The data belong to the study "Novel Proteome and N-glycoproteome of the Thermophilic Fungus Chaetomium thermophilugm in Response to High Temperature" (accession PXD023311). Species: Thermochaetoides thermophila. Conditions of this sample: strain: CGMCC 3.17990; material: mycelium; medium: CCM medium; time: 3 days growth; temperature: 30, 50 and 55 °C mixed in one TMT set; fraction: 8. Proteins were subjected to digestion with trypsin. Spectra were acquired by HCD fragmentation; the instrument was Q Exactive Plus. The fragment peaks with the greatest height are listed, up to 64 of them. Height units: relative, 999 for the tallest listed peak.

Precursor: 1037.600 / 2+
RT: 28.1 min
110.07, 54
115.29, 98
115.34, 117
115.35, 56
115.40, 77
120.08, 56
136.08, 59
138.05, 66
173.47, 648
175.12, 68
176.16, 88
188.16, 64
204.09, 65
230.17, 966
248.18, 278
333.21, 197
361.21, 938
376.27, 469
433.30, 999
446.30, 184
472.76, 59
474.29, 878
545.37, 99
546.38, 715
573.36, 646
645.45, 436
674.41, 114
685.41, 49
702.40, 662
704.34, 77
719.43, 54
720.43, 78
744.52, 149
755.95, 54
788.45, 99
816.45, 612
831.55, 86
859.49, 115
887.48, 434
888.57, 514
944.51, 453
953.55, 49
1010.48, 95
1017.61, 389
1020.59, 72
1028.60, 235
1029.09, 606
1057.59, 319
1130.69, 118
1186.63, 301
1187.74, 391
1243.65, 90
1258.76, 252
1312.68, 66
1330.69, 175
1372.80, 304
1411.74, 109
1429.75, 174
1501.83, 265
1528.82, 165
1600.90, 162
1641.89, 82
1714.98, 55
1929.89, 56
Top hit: (tmt)-MIVENAGLEGSVVIGK(tmt) (confidence 99%)
Modified residues: a TMT 6/10/11-plex tag on the N-terminus and a TMT 6/10/11-plex tag on K16; Cleavages seen: 15 of 15; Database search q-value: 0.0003; From protein: Mitochondrial heat shock protein 60-like protein (CTHT_0006080, G0RYB3); Species: Chaetomium thermophilum; Neutral mass: 2073.185 Da; Residues the ladder does not order: none
What each peak is: y2 433.30, whole tag 230.17, b1 361.21, b2 474.29, y3 546.38, b4 702.40, b3 573.36, b5 816.45, precursor-NH3^2 1029.09, y7 888.57, y1 376.27, b7 944.51, y4 645.45, b6 887.48, y8 1017.61, b8 1057.59, y12 1372.80, b9 1186.63, y13 1501.83, y11 1258.76, precursor-H2O^2 1028.60, a1 333.21, a2 446.30, b11 1330.69, b12 1429.75, b13 1528.82, y14 1600.90, y5 744.52, y9 1130.69, a6 859.49, a4 674.41, b12-H2O 1411.74, a3 545.37, a5 788.45, b10 1243.65, y6 831.55, b14 1641.89, b11-H2O 1312.68